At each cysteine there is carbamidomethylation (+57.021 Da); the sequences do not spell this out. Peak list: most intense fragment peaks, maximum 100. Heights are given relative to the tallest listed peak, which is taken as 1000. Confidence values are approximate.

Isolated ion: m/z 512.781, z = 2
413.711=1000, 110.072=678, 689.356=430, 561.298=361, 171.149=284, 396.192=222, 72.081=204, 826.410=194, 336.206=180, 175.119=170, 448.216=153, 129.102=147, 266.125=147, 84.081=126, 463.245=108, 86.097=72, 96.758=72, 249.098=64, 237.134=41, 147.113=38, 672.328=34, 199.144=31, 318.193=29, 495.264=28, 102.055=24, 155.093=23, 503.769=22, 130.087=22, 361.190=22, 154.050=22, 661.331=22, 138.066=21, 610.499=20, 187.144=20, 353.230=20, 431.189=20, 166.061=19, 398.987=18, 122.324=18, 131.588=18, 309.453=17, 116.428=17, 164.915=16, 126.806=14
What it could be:
1. VVHQLSGER (confident, 99%)
Mods: none | Molecular formula: C43H73N15O14 | Bond coverage: 6 of 8 | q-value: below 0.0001 | Source protein: Myosin motor domain-containing protein (TRIADDRAFT_49825, B3RJX2) | Observed mass: 1023.547 Da | Residues whose order the peaks leave open: S6-E8
Matched peaks:
y7^2 413.71
imm(H) 110.07
y6 689.36
y5 561.30
a2 171.15
imm(V) 72.08
y7 826.41
b3 336.21
y1 175.12
y4 448.22
int. HQ 266.13
y8^2 463.25
imm(L/I) 86.10
int. VH 237.13
y6-NH3 672.33
b2 199.14
b3-H2O 318.19
imm(E) 102.06
prec-H2O^2 503.77
y4-NH3 431.19

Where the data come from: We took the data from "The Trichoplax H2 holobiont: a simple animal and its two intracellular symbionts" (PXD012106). The sample under study is from Trichoplax sp. H2. Recorded for this sample: material: whole animals. Proteolysis: trypsin. The spectra come from Q Exactive, and fragmentation was by HCD.